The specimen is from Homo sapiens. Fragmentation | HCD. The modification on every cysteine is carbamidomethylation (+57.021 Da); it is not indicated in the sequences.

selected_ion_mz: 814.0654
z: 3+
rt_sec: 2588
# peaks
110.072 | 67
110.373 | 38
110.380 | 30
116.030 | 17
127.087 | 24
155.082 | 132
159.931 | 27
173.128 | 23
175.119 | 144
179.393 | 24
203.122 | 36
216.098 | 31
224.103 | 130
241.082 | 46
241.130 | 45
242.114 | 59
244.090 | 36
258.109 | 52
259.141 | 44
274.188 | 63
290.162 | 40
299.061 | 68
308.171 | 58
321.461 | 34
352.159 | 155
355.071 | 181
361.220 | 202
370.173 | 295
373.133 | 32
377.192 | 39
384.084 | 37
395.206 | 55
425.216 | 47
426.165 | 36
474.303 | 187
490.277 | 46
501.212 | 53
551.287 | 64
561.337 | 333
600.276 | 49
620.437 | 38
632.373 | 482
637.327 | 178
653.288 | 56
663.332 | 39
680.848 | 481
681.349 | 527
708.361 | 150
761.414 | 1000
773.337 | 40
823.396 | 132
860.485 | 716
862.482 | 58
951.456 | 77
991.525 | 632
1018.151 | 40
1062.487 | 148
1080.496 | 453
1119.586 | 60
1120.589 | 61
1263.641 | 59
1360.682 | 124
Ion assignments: {"110.072": "imm(H)", "127.087": "int(PG-CO)", "155.082": "int(PG)", "175.119": "y1", "216.098": "int(SQ)", "224.103": "int(PGS-H2O)", "242.114": "int(PGS)", "258.109": "int(QE)", "274.188": "y2", "290.162": "b3-H2O", "308.171": "b3", "361.220": "y3", "370.173": "int(PGSQ)", "373.133": "int(DQE)", "377.192": "b4-H2O", "395.206": "b4", "474.303": "y4", "490.277": "b5-H2O", "501.212": "int(PGSQM)", "551.287": "y10-H2O 2+", "561.337": "y5", "632.373": "y6", "637.327": "b6", "680.848": "y13 2+", "681.349": "y13 2+ M+1", "708.361": "b7", "761.414": "y7", "823.396": "b8", "860.485": "y8", "951.456": "b9", "991.525": "y9", "1062.487": "b10-H2O", "1080.496": "b10", "1119.586": "y10", "1120.589": "y10 M+1", "1263.641": "y12", "1360.682": "y13"}
Best match: GLHSLEADQEPGSQMVEASLSVR
Estimated confidence: 99%
Lower-ranked matches: none
Elemental formula: C101H166N30O38S
Theoretical neutral mass: 2439.1700 Da
Matched intensity: 86%
Backbone bonds with an ion: 18 of 22
Source protein: Kallikrein-4 (KLK4, Q9Y5K2)
Organism: Homo sapiens
Measured neutral mass: 2439.174 Da